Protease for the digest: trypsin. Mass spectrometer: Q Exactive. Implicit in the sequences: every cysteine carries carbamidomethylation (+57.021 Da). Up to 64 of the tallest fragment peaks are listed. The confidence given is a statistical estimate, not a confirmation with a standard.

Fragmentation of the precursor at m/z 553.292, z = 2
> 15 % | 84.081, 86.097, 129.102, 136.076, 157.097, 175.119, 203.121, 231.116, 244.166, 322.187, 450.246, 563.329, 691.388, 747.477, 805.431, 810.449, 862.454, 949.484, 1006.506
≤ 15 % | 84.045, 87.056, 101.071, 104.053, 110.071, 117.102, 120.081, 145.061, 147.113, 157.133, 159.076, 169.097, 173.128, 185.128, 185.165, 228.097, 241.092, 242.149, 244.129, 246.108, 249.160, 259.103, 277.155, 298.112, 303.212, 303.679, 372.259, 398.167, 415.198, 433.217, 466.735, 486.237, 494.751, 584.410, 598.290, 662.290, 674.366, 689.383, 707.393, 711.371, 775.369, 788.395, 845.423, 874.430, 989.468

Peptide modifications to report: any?
Negative.

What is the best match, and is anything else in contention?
{"VGSGNQLQFR": "confident, 99%"}

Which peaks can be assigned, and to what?
imm. Q-NH3 84.045, imm. L/I 86.097, imm. N 87.056, imm. Q 101.071, imm. F 120.081, a2 129.102, int. GS 145.061, b2 157.097, y1 175.119, int. SGN-H2O 241.092, int. QL 242.149, b3 244.129, int. SGN 259.103, y2 322.187, b5-NH3 398.167, b5 415.198, y3-NH3 433.217, y3 450.246, y8-NH3^2 466.735, y9-H2O^2 494.751, y4 563.329, y5-NH3 674.366, y5 691.388, y6 805.431, y7-NH3 845.423, y7 862.454, y8 949.484, y9 1006.506
Another precursor seems to contribute: TGSIYIVKPK/2 at m/z 553.34, with y1 147.113, b2 159.076, y2 244.166, b3 246.108, y3 372.259, y5 584.410, y6 747.477